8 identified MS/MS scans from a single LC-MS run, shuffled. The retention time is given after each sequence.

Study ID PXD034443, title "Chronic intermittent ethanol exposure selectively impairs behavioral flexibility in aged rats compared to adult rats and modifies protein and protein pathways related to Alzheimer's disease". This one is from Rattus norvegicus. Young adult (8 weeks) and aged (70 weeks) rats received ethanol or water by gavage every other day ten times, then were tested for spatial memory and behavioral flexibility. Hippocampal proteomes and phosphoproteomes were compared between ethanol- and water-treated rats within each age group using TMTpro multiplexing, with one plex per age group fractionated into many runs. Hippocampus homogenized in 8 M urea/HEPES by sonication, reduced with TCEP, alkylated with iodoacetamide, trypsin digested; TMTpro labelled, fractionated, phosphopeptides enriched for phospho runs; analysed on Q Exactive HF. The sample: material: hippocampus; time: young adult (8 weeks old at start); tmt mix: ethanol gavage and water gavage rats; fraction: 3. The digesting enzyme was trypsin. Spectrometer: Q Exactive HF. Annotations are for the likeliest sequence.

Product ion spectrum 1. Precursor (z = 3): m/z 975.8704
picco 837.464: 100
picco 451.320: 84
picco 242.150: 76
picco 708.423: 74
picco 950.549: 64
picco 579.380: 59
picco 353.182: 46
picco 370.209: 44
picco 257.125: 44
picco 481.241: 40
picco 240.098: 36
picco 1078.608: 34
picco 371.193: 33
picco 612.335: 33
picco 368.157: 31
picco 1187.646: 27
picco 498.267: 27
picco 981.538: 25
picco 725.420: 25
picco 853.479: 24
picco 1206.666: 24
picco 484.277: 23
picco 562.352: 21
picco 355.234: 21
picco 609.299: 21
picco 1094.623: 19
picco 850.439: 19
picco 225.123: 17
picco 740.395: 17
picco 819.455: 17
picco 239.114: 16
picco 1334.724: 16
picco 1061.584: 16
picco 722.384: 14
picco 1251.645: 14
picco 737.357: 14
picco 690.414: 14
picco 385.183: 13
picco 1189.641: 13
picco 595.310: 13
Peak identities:
mz,ion
225.12,b(2)-NH3
242.15,b(2)
257.13,internal-QQ
353.18,internal-QLE-H2O
355.23,b(3)
370.21,internal-QIQ
371.19,internal-QLE
385.18,internal-QQQ
451.32,y(1)
484.28,b(4)
498.27,internal-QIQQ
562.35,y(2)-NH3
579.38,y(2)
595.31,b(5)-NH3
612.34,b(5)
690.41,y(3)-H2O
708.42,y(3)
725.42,b(6)
819.46,y(4)-H2O
837.46,y(4)
853.48,b(7)
950.55,y(5)
981.54,b(8)
1061.58,y(6)-NH3
1078.61,y(6)
1094.62,b(9)
1189.64,y(7)-NH3
1206.67,y(7)
1334.72,y(8)
Peptide call: LQLEQIQQLQQQLQQQLEEQK(+304.21)
How sure: 99%
RT: 103.9 min

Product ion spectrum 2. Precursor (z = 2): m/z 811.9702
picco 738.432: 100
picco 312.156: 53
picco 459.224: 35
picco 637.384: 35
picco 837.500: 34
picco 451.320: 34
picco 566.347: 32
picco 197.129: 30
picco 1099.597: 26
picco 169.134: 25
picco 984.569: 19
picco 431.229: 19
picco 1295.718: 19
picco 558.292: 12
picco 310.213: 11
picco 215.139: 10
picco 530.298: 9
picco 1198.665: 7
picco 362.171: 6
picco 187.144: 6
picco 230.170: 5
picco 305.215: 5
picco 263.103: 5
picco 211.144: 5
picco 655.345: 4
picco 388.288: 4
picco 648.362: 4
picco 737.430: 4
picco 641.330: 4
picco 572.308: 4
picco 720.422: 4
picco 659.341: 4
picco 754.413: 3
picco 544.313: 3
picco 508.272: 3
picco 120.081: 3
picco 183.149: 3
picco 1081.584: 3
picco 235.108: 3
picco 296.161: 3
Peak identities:
mz,ion
120.08,imm F
183.15,internal-LP-CO
187.14,a(2)
197.13,b(2)-H2O
211.14,internal-LP
215.14,b(2)
235.11,internal-DF-CO
263.10,internal-DF
305.22,cleaved tag
310.21,b(3)-H2O
312.16,internal-PVD
362.17,internal-VDF
451.32,y(1)
459.22,internal-PVDF
558.29,internal-PVDFV
566.35,y(2)
637.38,y(3)
648.36,y(9)++
659.34,internal-PVDFVT
720.42,y(4)-H2O
738.43,y(4)
837.50,y(5)
984.57,y(6)
1081.58,y(7)-H2O
1099.60,y(7)
1198.67,y(8)
1295.72,y(9)
Peptide call: ITLPVDFVTADK(+304.21)
How sure: 99%
RT: 94.6 min

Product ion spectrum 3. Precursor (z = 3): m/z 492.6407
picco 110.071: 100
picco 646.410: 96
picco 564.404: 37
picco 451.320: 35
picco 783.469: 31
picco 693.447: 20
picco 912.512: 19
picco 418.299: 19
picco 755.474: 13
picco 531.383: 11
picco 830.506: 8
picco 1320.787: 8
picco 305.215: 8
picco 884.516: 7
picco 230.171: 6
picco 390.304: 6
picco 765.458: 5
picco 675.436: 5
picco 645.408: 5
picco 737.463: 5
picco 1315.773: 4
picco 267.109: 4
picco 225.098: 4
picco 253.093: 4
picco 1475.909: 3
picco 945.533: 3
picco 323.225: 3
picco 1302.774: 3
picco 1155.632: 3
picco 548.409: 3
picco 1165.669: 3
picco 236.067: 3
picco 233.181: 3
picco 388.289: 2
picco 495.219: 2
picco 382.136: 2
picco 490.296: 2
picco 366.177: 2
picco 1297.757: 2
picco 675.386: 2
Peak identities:
mz,ion
110.07,imm H
225.10,internal-DH-CO
253.09,internal-DH
267.11,internal-HE
305.22,cleaved tag
366.18,internal-IDH
382.14,internal-DHE
390.30,a(1)
418.30,b(1)
451.32,y(1)
495.22,internal-IDHE
531.38,b(2)
564.40,y(2)
646.41,b(3)
675.44,y(3)-H2O
693.45,y(3)
755.47,a(4)
765.46,b(4)-H2O
783.47,b(4)
830.51,y(4)
884.52,a(5)
912.51,b(5)
945.53,y(5)
1475.91,parent
Peptide call: (+304.21)-IIDHELK(+304.21)
How sure: 99%
RT: 57.1 min

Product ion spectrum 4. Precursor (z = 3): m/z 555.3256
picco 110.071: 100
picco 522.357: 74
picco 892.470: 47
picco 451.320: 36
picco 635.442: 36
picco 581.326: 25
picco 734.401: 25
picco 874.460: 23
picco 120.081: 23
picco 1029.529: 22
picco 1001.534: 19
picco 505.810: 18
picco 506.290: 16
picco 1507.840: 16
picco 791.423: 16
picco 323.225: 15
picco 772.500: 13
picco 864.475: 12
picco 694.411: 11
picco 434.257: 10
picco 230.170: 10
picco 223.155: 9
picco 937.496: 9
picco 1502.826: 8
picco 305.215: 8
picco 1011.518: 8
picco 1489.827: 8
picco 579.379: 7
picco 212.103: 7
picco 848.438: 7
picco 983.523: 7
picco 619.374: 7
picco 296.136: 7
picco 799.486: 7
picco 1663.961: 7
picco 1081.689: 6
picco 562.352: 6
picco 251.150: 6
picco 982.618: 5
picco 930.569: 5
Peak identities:
mz,ion
110.07,imm H
223.16,internal-HI-CO
251.15,internal-HI
296.14,internal-GTH
305.22,cleaved tag
451.32,y(1)
506.29,b(2)
522.36,y(2)
619.37,b(3)
635.44,y(3)
734.40,b(4)
772.50,y(4)
791.42,b(5)
864.48,a(6)
874.46,b(6)-H2O
892.47,b(6)
930.57,y(6)
1001.53,a(7)
1011.52,b(7)-H2O
1029.53,b(7)
1663.96,parent
Peptide call: (+304.21)-SNIDGTHIAK(+304.21)
How sure: 99%
RT: 81.1 min

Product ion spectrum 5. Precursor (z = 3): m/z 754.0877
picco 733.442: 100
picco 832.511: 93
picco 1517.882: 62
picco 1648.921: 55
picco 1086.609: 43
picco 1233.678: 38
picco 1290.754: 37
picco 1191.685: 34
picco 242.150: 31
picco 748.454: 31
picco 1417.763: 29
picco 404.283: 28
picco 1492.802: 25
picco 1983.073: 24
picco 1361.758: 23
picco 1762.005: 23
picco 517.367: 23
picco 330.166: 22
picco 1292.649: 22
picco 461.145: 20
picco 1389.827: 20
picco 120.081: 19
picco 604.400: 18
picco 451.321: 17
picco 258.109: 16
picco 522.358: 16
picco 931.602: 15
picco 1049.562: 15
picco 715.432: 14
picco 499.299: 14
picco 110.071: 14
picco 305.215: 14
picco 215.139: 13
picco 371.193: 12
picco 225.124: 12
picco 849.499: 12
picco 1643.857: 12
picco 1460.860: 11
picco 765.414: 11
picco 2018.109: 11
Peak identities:
mz,ion
225.12,b(2)-NH3
242.15,b(2)
305.22,cleaved tag
371.19,b(3)
499.30,y(4)
931.60,y(5)
1191.69,y(7)
1290.75,y(8)
1389.83,y(9)
1460.86,y(10)
1517.88,y(11)
1648.92,y(12)
1762.01,y(13)
Peptide call: LQEQLMGAVVMEK(+304.21)PNIR
How sure: 99%
RT: 78.8 min

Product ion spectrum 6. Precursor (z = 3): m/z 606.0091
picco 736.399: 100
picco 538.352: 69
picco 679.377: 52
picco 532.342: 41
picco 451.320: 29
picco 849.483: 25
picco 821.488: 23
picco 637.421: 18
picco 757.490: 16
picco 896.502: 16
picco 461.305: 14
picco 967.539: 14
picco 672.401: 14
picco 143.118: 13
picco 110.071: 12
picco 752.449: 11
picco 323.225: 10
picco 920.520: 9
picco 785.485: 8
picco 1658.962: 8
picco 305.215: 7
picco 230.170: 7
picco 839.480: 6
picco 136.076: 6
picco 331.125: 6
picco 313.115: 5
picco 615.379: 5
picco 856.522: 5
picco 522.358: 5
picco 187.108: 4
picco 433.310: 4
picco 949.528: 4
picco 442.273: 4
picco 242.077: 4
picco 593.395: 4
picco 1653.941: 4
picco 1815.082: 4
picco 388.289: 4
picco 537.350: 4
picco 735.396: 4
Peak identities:
mz,ion
187.11,internal-VS
305.22,cleaved tag
331.13,internal-AGSD
433.31,a(2)
451.32,y(1)
461.31,b(2)
532.34,b(3)
538.35,y(2)
615.38,b(4)-CH4SO
637.42,y(3)
672.40,b(5)-CH4SO
679.38,b(4)
736.40,b(5)
752.45,y(4)
785.49,b(6)-CH4SO
821.49,a(6)
839.48,y(5)
849.48,b(6)
856.52,b(7)-CH4SO
896.50,y(6)
920.52,b(7)
949.53,y(7)-H2O
967.54,y(7)
Peptide call: (+304.21)-GVAM(+15.99)GIAGSDVSK(+304.21)
How sure: 99%
RT: 59.6 min

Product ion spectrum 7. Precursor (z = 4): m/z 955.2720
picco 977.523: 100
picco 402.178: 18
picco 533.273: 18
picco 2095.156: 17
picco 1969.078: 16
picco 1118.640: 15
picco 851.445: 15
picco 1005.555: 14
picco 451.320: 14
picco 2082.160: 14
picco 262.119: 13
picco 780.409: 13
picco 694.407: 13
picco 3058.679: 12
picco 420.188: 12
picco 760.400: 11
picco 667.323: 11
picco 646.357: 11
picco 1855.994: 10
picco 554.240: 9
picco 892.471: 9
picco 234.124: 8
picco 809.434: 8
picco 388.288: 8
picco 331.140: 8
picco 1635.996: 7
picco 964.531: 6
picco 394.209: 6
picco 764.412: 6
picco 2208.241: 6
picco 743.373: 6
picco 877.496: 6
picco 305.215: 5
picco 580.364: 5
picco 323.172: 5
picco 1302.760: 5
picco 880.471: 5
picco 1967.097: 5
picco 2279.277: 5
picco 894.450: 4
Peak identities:
mz,ion
234.12,a(2)
262.12,b(2)
305.22,cleaved tag
323.17,internal-PPQ
331.14,b(3)-H2O
394.21,internal-PPQA
402.18,b(4)-H2O
420.19,b(4)
451.32,y(1)
533.27,b(5)
554.24,internal-PPQAC(+57.02)
580.36,y(2)
646.36,b(6)
667.32,internal-PPQAC(+57.02)I
694.41,y(3)
743.37,b(7)-NH3
760.40,b(7)
764.41,internal-SEDK(+304.21)
809.43,y(4)
880.47,y(5)
977.52,y(6)
1636.00,y(9)
1967.10,y(12)
2095.16,y(14)
2208.24,y(15)
2279.28,y(16)
3058.68,y(23)
Peptide call: NFSAIINPPQAC(+57.02)ILAIGASEDK(+304.21)LIPADNEK(+304.21)
How sure: 99%
RT: 101.0 min

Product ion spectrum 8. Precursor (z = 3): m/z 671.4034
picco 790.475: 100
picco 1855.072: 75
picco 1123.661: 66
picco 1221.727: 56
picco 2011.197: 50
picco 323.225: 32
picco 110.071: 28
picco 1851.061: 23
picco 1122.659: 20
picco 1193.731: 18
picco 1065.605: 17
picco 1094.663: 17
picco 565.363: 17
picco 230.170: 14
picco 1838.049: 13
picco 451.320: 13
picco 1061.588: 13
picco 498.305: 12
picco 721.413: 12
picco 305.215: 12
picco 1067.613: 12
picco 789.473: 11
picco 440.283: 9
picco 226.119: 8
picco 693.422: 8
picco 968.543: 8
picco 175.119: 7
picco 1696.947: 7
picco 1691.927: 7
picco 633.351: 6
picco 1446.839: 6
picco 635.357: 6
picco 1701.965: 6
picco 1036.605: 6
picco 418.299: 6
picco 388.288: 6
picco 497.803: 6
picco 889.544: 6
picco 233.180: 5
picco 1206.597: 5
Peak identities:
mz,ion
305.22,cleaved tag
451.32,y(1)
498.31,b(3)++
565.36,y(2)
693.42,y(3)
790.48,y(4)
889.54,y(5)
1123.66,b(4)
Peptide call: (+304.21)-K(+304.21)EEQVPQNK(+304.21)
How sure: 99%
RT: 38.6 min